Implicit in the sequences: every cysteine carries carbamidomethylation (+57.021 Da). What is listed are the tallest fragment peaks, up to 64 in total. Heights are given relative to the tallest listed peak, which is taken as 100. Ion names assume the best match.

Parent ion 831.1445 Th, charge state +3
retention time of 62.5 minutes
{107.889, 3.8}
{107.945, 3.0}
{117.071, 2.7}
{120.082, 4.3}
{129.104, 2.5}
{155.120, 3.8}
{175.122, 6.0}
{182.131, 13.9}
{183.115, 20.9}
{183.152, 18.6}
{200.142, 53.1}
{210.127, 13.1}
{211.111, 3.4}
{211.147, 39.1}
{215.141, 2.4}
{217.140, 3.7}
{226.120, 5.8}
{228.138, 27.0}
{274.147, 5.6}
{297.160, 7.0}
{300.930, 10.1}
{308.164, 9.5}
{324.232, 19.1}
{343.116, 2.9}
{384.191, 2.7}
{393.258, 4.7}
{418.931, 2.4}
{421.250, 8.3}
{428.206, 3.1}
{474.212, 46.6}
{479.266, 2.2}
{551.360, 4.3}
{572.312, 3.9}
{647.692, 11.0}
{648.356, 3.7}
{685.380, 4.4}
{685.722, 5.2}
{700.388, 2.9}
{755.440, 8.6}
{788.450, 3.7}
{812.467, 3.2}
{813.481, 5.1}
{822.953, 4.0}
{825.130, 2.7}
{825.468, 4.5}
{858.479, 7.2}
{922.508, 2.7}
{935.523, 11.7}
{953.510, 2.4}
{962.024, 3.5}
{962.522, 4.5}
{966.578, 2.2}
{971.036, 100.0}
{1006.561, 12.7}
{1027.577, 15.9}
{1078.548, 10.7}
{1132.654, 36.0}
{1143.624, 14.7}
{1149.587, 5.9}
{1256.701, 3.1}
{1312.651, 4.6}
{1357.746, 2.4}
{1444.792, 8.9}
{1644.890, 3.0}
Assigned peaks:
m/z 120.082: imm. F
m/z 175.122: y1
m/z 183.152: int PL-CO
m/z 200.142: a2
m/z 210.127: b2-H2O
m/z 211.111: b2-NH3
m/z 211.147: int PL
m/z 215.141: int TL
m/z 226.120: int PQ
m/z 228.138: b2
m/z 297.160: int PQA
m/z 308.164: b3-NH3
m/z 324.232: int PLL
m/z 384.191: int PQAS
m/z 421.250: b4-NH3
m/z 551.360: b5
m/z 572.312: y9(2+)
m/z 788.450: y6
m/z 822.953: y14(2+)
m/z 825.130: p-H2O(3+)
m/z 825.468: p-NH3(3+)
m/z 858.479: y15(2+)
m/z 922.508: y16(2+)
m/z 935.523: y7
m/z 962.024: y17-H2O(2+)
m/z 962.522: y17-NH3(2+)
m/z 971.036: y17(2+)
m/z 1006.561: y8
m/z 1027.577: y18(2+)
m/z 1132.654: y20(2+)
m/z 1143.624: y9
m/z 1256.701: y10
m/z 1357.746: y11
m/z 1444.792: y12
m/z 1644.890: y14
Proposed peptides:
1. QVPLLPQASISTLHAFCLQVIR | 99%
Modified residues: only the fixed ones | Share of listed intensity explained: 70% | Cleavages seen: 14 of 21 | Source protein: ATP-dependent helicase/nuclease subunit A (addA, A0AAW9JRN0) | Measured neutral mass: 2490.412 Da | Order not fixed by the main ion series: Q1-V2, P3-L4, S9-I10, C17-I21

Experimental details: Experimental condition: material: bacterial cells; medium: meat simulation medium; time: exponential growth phase. Protease for the digest: trypsin. For these measurements the instrument was Q Exactive HF-X and fragmentation was done by HCD.